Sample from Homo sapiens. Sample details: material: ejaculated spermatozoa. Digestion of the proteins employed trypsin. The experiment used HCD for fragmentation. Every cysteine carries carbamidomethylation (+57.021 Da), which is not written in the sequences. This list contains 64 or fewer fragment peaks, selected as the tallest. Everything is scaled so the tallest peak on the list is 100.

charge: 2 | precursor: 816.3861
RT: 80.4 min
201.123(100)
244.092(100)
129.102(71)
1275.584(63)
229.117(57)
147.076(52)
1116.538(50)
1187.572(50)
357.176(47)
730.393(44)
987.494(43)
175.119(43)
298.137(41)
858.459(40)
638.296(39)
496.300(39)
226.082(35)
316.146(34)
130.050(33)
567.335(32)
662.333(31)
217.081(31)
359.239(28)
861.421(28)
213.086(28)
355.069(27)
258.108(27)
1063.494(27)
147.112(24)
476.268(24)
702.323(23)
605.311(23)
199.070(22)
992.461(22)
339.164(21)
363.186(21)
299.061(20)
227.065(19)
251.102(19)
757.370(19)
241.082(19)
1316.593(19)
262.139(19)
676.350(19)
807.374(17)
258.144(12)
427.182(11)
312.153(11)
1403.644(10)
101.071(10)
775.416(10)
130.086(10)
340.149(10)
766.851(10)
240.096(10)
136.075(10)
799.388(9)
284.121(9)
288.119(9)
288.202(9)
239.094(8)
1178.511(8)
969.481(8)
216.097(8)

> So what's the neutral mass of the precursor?
Neutral mass: 1630.758 Da; formula: (m/z − 1.00728) × 2.

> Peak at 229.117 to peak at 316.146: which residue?
Gap 87.029: serine (S), residue mass 87.032.

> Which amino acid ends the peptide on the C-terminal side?
Arginine (R)

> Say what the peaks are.
imm. Q 101.071
imm. Y 136.075
y1 175.119
a2 201.123
b2 229.117
internal SEA 288.119
y2 288.202
b3-H2O 298.137
b3 316.146
y3 359.239
b4-H2O 427.182
y4 496.300
y5 567.335
y12(2+) 702.323
y6 730.393
prec-H2O(2+) 807.374
y7 858.459
y8-H2O 969.481
y8 987.494
y9 1116.538
y10 1187.572
y12 1403.644

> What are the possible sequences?
DLSEAEEQYAHALR, 99%

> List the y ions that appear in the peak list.
y1, y2, y3, y4, y5, y6, y7, y8, y9, y10 and y12.

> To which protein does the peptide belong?
Dynein regulatory complex subunit 2 (CCDC65, Q8IXS2), residues 105 to 118.

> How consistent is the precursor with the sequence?
Using the theoretical m/z of 816.3866, one obtains an error of -0.7 ppm.